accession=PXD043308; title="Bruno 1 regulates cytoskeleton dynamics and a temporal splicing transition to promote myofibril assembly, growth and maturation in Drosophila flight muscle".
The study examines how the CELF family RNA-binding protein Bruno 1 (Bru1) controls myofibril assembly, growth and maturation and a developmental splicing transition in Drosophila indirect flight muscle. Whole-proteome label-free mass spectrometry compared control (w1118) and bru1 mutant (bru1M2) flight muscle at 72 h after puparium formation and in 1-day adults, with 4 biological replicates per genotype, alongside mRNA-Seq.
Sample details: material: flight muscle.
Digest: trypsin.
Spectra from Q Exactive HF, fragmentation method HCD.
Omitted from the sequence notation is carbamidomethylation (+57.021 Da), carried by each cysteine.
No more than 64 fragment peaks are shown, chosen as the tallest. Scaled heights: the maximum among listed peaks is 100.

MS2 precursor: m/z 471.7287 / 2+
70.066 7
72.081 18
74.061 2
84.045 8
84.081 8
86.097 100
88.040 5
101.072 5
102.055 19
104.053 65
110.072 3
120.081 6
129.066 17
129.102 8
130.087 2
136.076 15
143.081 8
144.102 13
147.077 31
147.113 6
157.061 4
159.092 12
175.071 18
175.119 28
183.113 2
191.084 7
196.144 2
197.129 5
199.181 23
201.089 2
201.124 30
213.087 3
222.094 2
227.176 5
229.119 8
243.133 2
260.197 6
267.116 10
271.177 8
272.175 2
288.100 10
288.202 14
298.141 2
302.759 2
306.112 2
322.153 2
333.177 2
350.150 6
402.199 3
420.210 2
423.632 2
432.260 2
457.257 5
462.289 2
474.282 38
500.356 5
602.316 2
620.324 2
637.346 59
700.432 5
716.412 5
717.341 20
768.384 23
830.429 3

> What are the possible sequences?
SSMYWLR - 99%

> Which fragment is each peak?
86.10 [immonium L/I]; 104.05 [immonium M]; 136.08 [immonium Y]; 147.08 [a2]; 157.06 [b2-H2O]; 159.09 [immonium W]; 175.07 [b2]; 175.12 [y1]; 271.18 [y2-NH3]; 288.10 [b3-H2O]; 288.20 [y2]; 306.11 [b3]; 322.15 [int(YW-CO)]; 350.15 [int(YW)]; 457.26 [y3-NH3]; 474.28 [y3]; 620.32 [y4-NH3]; 637.35 [y4]; 768.38 [y5]

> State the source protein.
Mitochondrial-processing peptidase subunit beta (UQCR-C1, Q9VFF0), residues 463 to 469.

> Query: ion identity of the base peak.
The peak at m/z 86.097 is assigned to immonium L/I, which represents the immonium ion of leucine or isoleucine.